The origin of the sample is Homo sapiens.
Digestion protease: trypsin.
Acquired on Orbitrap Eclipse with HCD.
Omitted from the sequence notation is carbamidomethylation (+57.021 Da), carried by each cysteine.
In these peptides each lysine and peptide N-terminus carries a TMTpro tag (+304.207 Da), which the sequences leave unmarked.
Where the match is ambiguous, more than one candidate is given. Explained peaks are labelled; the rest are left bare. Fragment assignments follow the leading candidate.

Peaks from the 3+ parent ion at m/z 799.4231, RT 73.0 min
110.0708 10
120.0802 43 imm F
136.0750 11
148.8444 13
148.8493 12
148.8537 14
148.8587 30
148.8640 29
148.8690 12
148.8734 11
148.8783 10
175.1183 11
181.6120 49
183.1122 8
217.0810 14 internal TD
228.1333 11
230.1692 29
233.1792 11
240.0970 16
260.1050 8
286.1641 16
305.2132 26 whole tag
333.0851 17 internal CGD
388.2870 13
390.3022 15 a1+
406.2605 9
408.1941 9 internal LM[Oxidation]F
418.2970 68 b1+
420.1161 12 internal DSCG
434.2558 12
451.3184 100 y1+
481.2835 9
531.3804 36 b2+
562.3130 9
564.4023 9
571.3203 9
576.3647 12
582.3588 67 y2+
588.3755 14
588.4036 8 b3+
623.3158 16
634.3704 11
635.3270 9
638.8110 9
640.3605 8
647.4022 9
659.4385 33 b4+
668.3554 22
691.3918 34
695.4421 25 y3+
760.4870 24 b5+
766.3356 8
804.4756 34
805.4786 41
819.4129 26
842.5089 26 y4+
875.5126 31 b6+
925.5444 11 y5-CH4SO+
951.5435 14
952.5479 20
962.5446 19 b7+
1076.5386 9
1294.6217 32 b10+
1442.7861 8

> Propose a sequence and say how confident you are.
IIGATDSCGDLM[Oxidation]FLMK (prob. 99%)

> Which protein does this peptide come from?
Chromobox protein homolog 5 (CBX5, P45973), residues 126 to 141.

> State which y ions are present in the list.
y1, y2, y3 and y4.

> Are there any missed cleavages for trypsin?
It has none.

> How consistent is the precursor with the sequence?
We calculate m/z 799.4222, so the error is +1.2 ppm.